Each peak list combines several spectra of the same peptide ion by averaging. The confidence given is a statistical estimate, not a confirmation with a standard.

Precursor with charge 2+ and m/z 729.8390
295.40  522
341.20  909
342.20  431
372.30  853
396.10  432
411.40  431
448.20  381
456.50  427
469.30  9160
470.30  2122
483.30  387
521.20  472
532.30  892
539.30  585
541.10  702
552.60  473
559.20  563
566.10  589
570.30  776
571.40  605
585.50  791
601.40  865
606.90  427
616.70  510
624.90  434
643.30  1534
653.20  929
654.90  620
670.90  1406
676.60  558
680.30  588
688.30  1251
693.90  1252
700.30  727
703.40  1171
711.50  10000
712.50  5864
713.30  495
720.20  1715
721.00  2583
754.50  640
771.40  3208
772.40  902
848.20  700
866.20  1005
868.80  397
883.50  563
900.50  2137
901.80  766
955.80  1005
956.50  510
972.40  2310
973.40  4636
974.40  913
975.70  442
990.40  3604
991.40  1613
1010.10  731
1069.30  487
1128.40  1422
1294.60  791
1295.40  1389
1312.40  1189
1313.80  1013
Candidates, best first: {"NSEDLESNTPPQK": 0.99}
PTMs: none | Molecular formula: C59H95N17O26 | Monoisotopic mass: 1457.6634 Da | Intensity explained: 43% | Cleavages seen: 5 of 12 | Species: Schizosaccharomyces pombe
Annotation:
y3 +PQK 372.30
y4 +P 469.30
y5 +T 570.30
y7 +SN 771.40
y8 +E 900.50
b5 559.20
b6 +E 688.30
b9 +SNT 990.40
y8-17 883.50
b9-18 972.40
b9-17 973.40
b12-18 1294.60
prec-18^2 721.00
y4 13C 470.30
y7 13C 772.40
b9-17 13C 974.40
b9 13C 991.40

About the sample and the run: organism=Schizosaccharomyces pombe. MS2 fragmentation method: CID. Fragment m/z values are accurate only to about 0.5.